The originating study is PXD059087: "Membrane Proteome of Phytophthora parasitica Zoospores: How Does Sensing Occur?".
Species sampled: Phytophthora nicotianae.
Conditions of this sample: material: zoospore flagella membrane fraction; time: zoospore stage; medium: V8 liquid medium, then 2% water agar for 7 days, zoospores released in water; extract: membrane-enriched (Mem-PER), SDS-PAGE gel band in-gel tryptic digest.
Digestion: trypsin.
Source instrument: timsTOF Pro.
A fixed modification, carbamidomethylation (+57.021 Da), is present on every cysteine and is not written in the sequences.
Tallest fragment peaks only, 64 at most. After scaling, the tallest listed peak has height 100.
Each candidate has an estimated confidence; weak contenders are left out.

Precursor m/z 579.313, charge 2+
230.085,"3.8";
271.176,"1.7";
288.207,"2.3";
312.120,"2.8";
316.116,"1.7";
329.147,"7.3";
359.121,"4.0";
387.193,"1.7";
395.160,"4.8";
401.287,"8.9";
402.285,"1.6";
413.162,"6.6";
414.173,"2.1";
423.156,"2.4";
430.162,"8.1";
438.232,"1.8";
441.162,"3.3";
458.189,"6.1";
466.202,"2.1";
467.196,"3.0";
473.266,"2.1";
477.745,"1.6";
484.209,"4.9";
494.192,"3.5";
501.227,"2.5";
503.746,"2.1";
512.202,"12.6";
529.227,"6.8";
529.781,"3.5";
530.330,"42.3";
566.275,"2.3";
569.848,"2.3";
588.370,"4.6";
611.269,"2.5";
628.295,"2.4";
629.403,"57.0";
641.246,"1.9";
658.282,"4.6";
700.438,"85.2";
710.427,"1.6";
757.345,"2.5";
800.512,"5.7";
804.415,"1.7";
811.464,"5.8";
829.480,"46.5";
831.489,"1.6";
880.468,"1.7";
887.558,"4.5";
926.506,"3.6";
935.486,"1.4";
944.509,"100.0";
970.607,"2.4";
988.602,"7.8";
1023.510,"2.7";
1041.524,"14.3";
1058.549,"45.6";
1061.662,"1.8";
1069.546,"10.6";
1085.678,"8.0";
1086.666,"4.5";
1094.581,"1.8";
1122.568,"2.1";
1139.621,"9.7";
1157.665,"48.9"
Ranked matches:
#1 VNDEAVELLR [99%]
Modifications: none
Elemental formula: C49H84N14O18
Theoretical neutral mass: 1156.6088 Da
Matched intensity: 72%
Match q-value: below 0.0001
Neutral mass: 1156.611 Da
Order not shown by the fragments: L9-R10
Ion assignments:
y2	288.207
y3	401.287
y4	530.330
y5	629.403
y6	700.438
y7	829.480
y8	944.509
y9	1058.549
y9^2+	529.781
b3	329.147
b4	458.189
b5	529.227
b6	628.295
b7	757.345
y2-NH3	271.176
y7-H2O	811.464
y8-H2O	926.506
y9-NH3	1041.524
b3-NH3	312.120
b4-NH3	441.162
b5-NH3	512.202
b6-NH3	611.269
internal DEA	316.116
internal NDE	359.121
internal NDEA	430.162